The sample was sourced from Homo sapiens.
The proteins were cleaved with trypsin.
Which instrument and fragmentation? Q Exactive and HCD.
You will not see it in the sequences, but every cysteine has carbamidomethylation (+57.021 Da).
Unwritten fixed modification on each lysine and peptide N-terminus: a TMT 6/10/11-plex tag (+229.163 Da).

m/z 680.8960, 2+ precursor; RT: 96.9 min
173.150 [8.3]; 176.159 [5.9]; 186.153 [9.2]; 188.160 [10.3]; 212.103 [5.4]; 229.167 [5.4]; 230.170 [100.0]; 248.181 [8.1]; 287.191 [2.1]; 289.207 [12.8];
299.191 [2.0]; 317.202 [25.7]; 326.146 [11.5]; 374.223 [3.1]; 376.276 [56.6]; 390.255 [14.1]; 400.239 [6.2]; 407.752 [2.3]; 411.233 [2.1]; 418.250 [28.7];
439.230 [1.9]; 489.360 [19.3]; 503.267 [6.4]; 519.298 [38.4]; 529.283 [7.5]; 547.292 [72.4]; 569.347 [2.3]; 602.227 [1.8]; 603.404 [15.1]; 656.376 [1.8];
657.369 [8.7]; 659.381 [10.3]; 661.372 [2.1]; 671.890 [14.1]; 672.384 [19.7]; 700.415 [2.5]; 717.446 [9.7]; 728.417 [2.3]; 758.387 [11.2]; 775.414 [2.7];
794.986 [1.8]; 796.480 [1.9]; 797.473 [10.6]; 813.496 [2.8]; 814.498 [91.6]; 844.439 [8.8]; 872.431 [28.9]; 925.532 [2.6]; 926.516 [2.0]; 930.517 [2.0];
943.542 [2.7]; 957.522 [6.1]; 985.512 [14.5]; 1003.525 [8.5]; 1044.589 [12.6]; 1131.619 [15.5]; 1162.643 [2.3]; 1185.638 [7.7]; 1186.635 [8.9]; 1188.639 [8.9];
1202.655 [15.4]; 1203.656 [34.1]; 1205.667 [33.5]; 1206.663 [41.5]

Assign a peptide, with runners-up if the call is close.
1. STEPNNLK, confident

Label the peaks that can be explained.
212.10: int. PN, 230.17: whole tag, 289.21: a1, 317.20: b1, 326.15: int. PNN, 376.28: y1, 390.26: a2, 400.24: b2-H2O, 407.75: y5^2, 418.25: b2, 439.23: int. PNNL, 489.36: y2, 519.30: a3, 529.28: b3-H2O, 547.29: b3, 603.40: y3, 671.89: precursor-H2O^2, 672.38: precursor-NH3^2, 700.42: y4-NH3, 717.45: y4, 758.39: b5, 797.47: y5-NH3, 814.50: y5, 844.44: a6, 872.43: b6, 925.53: y6-H2O, 926.52: y6-NH3, 943.54: y6, 957.52: a7, 985.51: b7, 1044.59: y7

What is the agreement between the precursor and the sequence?
Against the calculated m/z of 680.8955, the error is +0.8 ppm.